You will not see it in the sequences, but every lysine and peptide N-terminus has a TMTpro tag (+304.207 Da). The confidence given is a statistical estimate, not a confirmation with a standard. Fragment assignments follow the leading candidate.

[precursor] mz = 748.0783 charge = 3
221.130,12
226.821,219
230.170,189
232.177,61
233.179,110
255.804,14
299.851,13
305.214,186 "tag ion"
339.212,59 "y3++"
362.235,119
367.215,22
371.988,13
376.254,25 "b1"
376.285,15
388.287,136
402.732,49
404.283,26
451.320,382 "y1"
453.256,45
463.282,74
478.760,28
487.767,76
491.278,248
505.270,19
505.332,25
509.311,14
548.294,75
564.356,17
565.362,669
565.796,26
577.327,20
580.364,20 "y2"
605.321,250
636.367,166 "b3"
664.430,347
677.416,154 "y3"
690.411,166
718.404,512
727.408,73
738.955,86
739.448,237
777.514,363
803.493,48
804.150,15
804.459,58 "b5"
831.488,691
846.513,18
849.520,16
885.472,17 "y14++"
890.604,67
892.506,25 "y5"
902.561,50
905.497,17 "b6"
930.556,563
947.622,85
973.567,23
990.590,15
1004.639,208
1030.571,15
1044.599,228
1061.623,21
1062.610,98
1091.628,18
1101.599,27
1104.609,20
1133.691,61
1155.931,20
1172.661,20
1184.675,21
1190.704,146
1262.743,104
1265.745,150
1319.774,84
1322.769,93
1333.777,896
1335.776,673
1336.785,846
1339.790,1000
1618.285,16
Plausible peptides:
1) APYPATSSSALTNPEK, probability 90%
Mods: only the fixed ones | Calculated mass: 2241.2138 Da | Error: -0.3 ppm | Share of listed intensity explained: 9% | Backbone bonds with an ion: 9 of 15 | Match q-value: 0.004 | Source protein: Uncharacterized protein (Bd3439, Q6MHU7) | Species: Bdellovibrio bacteriovorus | Precursor neutral mass: 2241.213 Da

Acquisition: The proteins underwent trypsin digestion. The spectra were recorded on Orbitrap Fusion Lumos.